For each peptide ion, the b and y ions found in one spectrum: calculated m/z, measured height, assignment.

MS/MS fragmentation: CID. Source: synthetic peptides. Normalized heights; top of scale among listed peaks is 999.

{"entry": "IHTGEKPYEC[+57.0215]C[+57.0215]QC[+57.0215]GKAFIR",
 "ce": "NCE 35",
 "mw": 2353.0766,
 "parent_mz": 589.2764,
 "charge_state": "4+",
 "mz_values": [668.303,251.150,650.291,606.281,714.813,506.309,796.344,574.234,570.276,691.425,747.671,908.918,649.295,352.198,352.510,688.292,851.456,634.404,435.271,666.357,538.262,727.329,426.231,528.261,752.321,433.863,288.203,459.197,463.740,832.337,490.261,175.119,555.227,501.883,1001.950,253.658,608.277,346.216,205.113,317.705,763.410,640.611,409.219,476.878,979.514,616.932,269.635,327.176,309.496,960.414,284.490,382.208,218.139,1033.948,1052.474,1055.516,1139.545,1299.575,212.139,255.141,231.147,380.520,1215.546,1121.004,926.473],
 "intensity_values": [999,772,302,283,230,201,170,168,155,115,83,75,75,73,73,72,67,65,59,59,49,43,37,37,37,28,25,23,19,19,17,17,17,16,15,15,15,15,14,13,12,10,9,8,8,7,6,6,4,4,4,4,4,3,3,2,2,2,1,1,1,1,1,1,1],
 "label": ["y(16)+++","b(2)","y(10)++","y(14)+++","y(11)++","y(4)","y(12)++","b(14)+++","y(9)++","y(6)","y(18)+++","y(14)++","y(15)+++","b(3)","b(9)+++","b(11)++","y(7)","y(5)","y(3)","b(6)","b(5)","b(18)+++","y(7)++","b(9)++","b(12)++","y(10)+++","y(2)","b(11)+++","b(8)++","b(13)++","y(8)++","y(1)","b(13)+++","b(12)+++","y(16)++","y(4)++","b(10)++","y(6)++","b(4)++","y(5)++","b(7)","b(16)+++","b(4)","y(11)+++","y(8)","b(15)+++","b(5)++","y(8)+++","b(8)+++","b(16)++","y(7)+++","b(7)++","y(3)++","b(17)++","y(17)++","b(9)","y(9)","y(10)","y(5)+++","b(7)+++","y(6)+++","y(9)+++","b(10)","y(18)++","b(8)"]}

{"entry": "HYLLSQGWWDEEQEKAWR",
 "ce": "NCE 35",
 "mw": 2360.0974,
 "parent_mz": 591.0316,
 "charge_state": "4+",
 "mz_values": [688.815,810.365,493.248,459.546,540.579,708.323,799.410,527.298,521.572,781.855,742.020,742.388,400.208,687.666,538.262,985.489,583.266,614.330,772.844,473.741,560.330,371.698,432.235,612.276,643.801,409.219,817.432,414.214,361.198,187.448,729.669,649.971,301.130,946.474,316.163,874.395,345.190,359.177,836.873,181.103,175.119,586.288,273.149,264.152,965.442,1112.526,974.453,1075.517,280.669,1094.000],
 "intensity_values": [999,376,303,184,176,165,162,137,133,130,101,101,101,90,71,62,58,53,47,44,38,35,31,31,30,24,18,17,17,15,15,13,13,10,10,10,10,9,9,9,8,8,7,7,3,2,2,1,1,1],
 "label": ["y(10)++","y(12)++","b(8)++","y(10)+++","y(12)+++","b(11)++","b(7)","b(4)","y(11)+++","y(11)++","y(17)+++","b(6)","b(7)++","y(16)+++","y(8)++","b(8)","y(13)+++","b(5)","b(12)++","y(7)++","y(4)","b(6)++","y(3)","y(14)+++","b(10)++","y(6)++","y(6)","b(3)","y(2)","y(4)+++","b(17)+++","y(15)+++","b(2)","y(7)","y(7)+++","y(13)++","y(5)++","y(8)+++","b(13)++","y(2)++","y(1)","b(9)++","y(6)+++","b(4)++","b(15)++","y(17)++","y(15)++","y(8)","y(4)++","b(17)++"]}

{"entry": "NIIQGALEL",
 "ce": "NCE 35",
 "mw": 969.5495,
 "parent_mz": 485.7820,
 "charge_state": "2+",
 "mz_values": [597.336,839.462,374.229,710.420,630.346,469.277,341.218,502.287,261.145,743.430,228.134,856.514,526.298,445.266],
 "intensity_values": [999,799,752,419,295,286,229,215,176,91,86,30,30,20],
 "label": ["b(6)","b(8)","y(3)","b(7)","y(6)","b(4)","b(3)","y(5)","y(2)","y(7)","b(2)","y(8)","b(5)","y(4)"]}